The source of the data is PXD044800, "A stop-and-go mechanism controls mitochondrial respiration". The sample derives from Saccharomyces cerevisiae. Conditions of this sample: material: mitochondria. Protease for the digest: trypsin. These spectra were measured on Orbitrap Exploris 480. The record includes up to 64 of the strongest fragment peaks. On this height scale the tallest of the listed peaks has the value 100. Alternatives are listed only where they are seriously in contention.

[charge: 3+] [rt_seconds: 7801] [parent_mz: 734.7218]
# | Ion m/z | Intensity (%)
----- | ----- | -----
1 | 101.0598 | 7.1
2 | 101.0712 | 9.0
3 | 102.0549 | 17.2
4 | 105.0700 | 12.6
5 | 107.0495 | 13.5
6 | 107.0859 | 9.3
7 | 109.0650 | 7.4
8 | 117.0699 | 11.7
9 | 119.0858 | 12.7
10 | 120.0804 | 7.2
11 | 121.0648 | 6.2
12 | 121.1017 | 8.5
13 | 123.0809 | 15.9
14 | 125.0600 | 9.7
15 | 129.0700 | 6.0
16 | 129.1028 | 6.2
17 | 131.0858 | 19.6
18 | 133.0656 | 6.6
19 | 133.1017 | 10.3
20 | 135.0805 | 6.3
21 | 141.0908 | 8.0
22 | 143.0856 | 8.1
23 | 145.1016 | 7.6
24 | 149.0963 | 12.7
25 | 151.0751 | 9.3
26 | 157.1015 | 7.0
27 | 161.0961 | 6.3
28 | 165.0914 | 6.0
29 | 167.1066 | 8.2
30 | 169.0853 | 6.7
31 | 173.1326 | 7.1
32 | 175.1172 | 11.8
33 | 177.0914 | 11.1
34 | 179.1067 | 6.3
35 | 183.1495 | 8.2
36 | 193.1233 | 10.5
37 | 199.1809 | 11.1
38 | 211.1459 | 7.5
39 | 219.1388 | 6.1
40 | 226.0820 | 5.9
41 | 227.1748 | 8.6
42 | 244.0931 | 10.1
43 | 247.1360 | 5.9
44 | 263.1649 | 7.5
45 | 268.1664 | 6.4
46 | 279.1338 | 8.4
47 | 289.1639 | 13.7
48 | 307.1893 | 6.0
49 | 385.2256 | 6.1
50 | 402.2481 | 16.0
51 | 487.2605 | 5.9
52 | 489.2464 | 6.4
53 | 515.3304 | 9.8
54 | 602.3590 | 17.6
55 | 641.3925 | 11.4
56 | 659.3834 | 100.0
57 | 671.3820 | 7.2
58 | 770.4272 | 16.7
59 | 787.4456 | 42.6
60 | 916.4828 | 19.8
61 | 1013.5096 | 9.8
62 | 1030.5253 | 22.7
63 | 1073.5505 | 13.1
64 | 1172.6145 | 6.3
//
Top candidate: LLGPLFESSEVNEQGSLLNR
Match confidence: confident
Other contenders: -
Mods: none; Calculated mass: 2201.1328 Da; Precursor mass error: +4.9 ppm; Bonds covered: 12 of 19; Source protein: MIOREX complex component 5 (MRX5, P47007); Species: Saccharomyces cerevisiae; Neutral mass: 2201.144 Da; Residues the ladder does not order: G3-F6, E7-E10
Fragment assignments:
y6: 659.3834
y7: 787.4456
y9: 1030.5253
y8: 916.4828
y5: 602.3590
immonium E: 102.0549
y7-NH3: 770.4272
y3: 402.2481
y2: 289.1639
b10: 1073.5505
y1: 175.1172
b6: 641.3925
a2: 199.1809
NE internal: 244.0931
y9-NH3: 1013.5096
y4: 515.3304
immonium Q: 101.0712
b2: 227.1748
PL-CO internal: 183.1495
PL internal: 211.1459
immonium F: 120.0804
LGP internal: 268.1664
b11: 1172.6145
y3-NH3: 385.2256
NE-H2O internal: 226.0820